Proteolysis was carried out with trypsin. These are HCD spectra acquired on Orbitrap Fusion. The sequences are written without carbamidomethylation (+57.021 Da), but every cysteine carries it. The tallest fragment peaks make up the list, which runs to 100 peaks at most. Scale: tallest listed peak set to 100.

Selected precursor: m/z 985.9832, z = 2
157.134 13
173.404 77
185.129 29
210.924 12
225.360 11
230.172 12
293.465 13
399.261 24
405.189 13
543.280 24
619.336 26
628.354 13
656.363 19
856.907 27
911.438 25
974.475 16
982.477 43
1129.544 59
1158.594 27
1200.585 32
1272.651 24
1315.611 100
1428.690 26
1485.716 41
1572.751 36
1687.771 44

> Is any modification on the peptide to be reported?
Negative.

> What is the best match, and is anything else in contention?
ALVDSGIDAFAYETLEEK, 99%

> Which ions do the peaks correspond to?
y11 = 1315.611, y9 = 1129.544, y15 = 1687.771, y8 = 982.477, y13 = 1485.716, y14 = 1572.751, y10 = 1200.585, b2 = 185.129, y5 = 619.336, y12 = 1428.690, y7 = 911.438, b6 = 543.280, b7 = 656.363, a2 = 157.134

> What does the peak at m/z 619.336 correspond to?
m/z 619.336 = y5; the last 5 residues (TLEEK), charge 1+.

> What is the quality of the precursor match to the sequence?
The calculated m/z comes out at 985.9833, for an error of -0.1 ppm.

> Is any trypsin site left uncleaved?
It has none.